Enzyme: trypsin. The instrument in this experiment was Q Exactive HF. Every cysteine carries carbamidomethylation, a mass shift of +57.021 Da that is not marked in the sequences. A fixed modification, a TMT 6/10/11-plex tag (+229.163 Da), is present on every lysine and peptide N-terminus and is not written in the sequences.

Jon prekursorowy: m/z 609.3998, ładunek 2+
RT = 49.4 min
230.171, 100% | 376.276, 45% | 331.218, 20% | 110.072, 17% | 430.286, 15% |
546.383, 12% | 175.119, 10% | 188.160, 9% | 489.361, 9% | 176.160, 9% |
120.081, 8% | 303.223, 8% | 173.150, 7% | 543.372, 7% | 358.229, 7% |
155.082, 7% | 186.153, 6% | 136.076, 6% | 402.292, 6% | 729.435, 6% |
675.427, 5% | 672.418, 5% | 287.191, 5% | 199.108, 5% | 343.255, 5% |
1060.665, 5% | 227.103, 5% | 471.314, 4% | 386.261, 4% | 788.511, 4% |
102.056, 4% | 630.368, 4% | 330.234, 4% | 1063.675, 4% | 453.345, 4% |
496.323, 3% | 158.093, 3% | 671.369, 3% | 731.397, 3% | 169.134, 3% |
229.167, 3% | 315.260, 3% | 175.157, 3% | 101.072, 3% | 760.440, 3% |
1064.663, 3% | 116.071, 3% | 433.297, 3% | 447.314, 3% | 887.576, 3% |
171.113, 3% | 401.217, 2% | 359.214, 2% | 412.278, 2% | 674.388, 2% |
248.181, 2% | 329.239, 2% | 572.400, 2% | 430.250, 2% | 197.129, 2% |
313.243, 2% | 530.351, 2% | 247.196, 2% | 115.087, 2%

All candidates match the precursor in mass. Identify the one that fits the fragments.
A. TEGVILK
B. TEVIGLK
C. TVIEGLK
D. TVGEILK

Option C.

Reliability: 99%
Annotation:
- 102.056: imm(E)
- 230.171: whole tag
- 303.223: a(1)
- 331.218: b(1)
- 376.276: y(1)
- 402.292: a(2)
- 412.278: b(2)-H2O
- 430.286: b(2)
- 489.361: y(2)
- 543.372: b(3)
- 546.383: y(3)
- 672.418: b(4)
- 675.427: y(4)
- 729.435: b(5)
- 788.511: y(5)
- 887.576: y(6)